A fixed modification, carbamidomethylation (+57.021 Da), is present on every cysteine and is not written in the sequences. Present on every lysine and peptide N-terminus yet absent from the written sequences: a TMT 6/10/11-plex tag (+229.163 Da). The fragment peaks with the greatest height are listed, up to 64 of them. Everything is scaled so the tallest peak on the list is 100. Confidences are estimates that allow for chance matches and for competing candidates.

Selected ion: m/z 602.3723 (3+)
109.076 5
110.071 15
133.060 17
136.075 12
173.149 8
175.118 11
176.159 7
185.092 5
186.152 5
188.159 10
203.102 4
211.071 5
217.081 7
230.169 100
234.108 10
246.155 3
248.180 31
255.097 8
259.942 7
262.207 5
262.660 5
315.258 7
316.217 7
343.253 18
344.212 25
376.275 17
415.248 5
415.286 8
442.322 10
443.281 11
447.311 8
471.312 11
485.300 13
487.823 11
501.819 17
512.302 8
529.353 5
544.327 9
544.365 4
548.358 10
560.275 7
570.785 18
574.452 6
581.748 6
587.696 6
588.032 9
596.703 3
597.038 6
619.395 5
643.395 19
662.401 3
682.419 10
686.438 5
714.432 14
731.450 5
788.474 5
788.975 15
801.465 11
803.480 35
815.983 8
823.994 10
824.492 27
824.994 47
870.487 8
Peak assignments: 376.28 [y1], 447.31 [y2], 548.36 [y3], 619.40 [y4], 803.48 [y6], 731.45 [y10^2+], 344.21 [b1], 443.28 [b2], 544.33 [b3], 501.82 [b5^2+], 316.22 [a1], 415.29 [a2], 596.70 [prec-NH3^3+], 643.40 [int. TKPS], 230.17 [whole tag], 597.04 [prec-NH3^3+ isotope]
ID: NVTTKPSATAK 0.99
Modifications: only the fixed ones
Theoretical neutral mass: 1804.1027 Da
Precursor mass error: -4.2 ppm
Share of listed intensity explained: 37%
Protein's organism: Mus musculus
Order not shown by the fragments: T4-K5, P6-S7

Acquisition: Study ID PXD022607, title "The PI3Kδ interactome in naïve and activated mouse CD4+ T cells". Material from Mus musculus was analysed. The peptides result from digestion with trypsin. Spectra from Q Exactive Plus, fragmentation method HCD.